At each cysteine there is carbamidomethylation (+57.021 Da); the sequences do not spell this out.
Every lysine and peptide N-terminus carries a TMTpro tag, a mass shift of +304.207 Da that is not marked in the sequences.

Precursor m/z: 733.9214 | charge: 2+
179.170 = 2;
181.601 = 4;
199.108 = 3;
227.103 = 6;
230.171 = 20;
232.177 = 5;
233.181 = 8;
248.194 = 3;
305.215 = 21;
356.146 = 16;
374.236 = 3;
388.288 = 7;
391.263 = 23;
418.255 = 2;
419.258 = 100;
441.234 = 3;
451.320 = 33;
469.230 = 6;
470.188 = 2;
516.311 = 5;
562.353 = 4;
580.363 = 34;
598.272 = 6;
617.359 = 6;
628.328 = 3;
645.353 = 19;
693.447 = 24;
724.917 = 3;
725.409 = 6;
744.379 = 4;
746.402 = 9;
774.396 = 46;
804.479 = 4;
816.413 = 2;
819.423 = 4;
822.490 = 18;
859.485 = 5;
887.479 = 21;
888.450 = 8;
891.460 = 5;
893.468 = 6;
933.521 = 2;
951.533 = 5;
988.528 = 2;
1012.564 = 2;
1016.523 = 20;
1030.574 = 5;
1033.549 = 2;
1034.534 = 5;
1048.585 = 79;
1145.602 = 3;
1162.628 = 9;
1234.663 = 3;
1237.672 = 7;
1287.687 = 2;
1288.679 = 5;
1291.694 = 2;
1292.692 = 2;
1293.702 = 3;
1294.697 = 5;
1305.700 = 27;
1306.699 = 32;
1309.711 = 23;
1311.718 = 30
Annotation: 199.108: internal PE-CO; 227.103: internal PE; 305.215: cleaved tag; 356.146: internal PEE; 391.263: a1; 419.258: b1; 451.320: y1; 469.230: internal PEEI; 516.311: b2; 562.353: y2-H2O; 580.363: y2; 598.272: internal PEEIE; 617.359: a3; 628.328: b3-NH3; 645.353: b3; 693.447: y3; 724.917: precursor-H2O++; 725.409: precursor-NH3++; 746.402: a4; 774.396: b4; 804.479: y4-H2O; 822.490: y4; 859.485: a5; 887.479: b5; 933.521: y5-H2O; 951.533: y5; 988.528: a6; 1016.523: b6; 1030.574: y6-H2O; 1048.585: y6
Call: NPEEIEK
P(correct): 99%
Calculated mass: 1465.8274 Da
Error: +0.6 ppm
From protein: Proteasome subunit alpha type-7 (Psma7, Q9Z2U0)
Location: 221-227
Taxon: Mus musculus
Termini: one end was not made by the enzyme
Order not shown by the fragments: none

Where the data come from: Material from Mus musculus was analysed. The sample: multiplex: pooled TMTpro-16plex channels of mixed experimental conditions. Protein digestion was performed with trypsin. Setup: Orbitrap Eclipse, HCD.